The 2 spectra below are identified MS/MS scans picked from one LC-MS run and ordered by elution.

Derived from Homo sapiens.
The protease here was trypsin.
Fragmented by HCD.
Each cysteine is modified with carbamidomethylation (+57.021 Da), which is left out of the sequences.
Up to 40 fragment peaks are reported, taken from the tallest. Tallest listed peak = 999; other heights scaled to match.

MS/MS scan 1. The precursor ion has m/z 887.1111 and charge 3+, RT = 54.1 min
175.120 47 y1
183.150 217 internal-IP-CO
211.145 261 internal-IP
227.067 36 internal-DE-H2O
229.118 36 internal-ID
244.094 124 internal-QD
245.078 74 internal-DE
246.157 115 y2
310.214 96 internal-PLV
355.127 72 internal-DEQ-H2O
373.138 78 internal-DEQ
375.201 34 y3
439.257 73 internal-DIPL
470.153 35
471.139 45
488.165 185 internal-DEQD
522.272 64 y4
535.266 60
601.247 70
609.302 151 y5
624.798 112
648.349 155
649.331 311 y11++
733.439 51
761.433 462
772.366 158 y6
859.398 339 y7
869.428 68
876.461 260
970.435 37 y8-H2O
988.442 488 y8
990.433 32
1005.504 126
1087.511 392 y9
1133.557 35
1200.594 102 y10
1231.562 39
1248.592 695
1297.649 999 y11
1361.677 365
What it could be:
#1 [+42.0106]-TKYTLIDEQDIPLVESYSFEAR (prob. 98%)
Calculated monoisotopic mass: 2658.3065 Da
Precursor mass error: +1.9 ppm
From protein: Zinc finger MYND domain-containing protein 19 (ZMYND19, Q96E35)
Taxon: Homo sapiens

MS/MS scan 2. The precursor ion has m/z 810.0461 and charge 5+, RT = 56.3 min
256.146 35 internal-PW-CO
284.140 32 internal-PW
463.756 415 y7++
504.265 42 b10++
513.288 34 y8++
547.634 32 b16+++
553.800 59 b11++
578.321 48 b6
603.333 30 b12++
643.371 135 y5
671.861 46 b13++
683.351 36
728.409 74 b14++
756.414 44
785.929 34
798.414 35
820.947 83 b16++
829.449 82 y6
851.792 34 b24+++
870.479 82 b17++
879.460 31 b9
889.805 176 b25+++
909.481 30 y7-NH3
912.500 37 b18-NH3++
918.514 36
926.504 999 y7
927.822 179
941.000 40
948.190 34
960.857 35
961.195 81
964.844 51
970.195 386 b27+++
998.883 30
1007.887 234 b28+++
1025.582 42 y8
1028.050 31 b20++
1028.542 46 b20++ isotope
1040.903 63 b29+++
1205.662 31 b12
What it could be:
#1 HRGGVAPGFQVVHLNAVTVDNRLDNLQLVPWGWRPK (prob. 90%)
Calculated monoisotopic mass: 4045.1663 Da
Precursor mass error: +6.9 ppm
From protein: Zinc finger MYND domain-containing protein 19 (ZMYND19, Q96E35)
Taxon: Homo sapiens